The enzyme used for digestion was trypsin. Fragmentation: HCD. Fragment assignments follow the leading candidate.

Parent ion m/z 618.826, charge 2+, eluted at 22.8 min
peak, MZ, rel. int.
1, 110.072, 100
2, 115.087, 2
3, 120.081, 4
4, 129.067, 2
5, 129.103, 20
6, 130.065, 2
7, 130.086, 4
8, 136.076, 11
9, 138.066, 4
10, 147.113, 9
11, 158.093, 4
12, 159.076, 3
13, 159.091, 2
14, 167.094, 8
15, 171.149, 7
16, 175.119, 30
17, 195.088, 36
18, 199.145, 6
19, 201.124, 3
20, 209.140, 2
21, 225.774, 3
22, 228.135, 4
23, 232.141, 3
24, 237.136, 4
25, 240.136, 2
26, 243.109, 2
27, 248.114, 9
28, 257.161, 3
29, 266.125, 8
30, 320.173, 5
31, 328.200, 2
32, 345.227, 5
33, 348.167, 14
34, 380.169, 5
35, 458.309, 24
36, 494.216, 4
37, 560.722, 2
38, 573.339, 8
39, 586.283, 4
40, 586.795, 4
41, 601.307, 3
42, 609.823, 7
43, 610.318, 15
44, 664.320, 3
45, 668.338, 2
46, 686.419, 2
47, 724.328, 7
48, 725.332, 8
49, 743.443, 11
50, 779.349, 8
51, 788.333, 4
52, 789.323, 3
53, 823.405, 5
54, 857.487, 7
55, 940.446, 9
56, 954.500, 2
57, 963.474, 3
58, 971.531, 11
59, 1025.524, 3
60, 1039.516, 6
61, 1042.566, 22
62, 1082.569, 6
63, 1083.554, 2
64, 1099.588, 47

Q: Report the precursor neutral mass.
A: 1235.637 Da, which is the difference m/z − 1.00728 multiplied by 2.

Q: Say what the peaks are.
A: y1 175.12, y3 345.23, y4 458.31, y5 573.34, y6 686.42, y7 743.44, y8 857.49, y9 971.53, y10 1042.57, y11 1099.59, b2 195.09, b3 266.13, b4 380.17, b5 494.22, b7 664.32, b8 779.35, b10 963.47, y1-NH3 158.09, y2-NH3 257.16, y3-NH3 328.20, y9-NH3 954.50, y11-NH3 1082.57, b3-H2O 248.11, a2 167.09, precursor-H2O++ 609.82, precursor-NH3++ 610.32, int GA 129.07, int GAN 243.11, Imm-H 110.07

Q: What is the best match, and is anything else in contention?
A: HGANNGLDIAVR
How sure: 99%

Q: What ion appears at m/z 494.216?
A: m/z 494.216 is identified as b5, representing the first 5 residues (HGANN), charge 1+.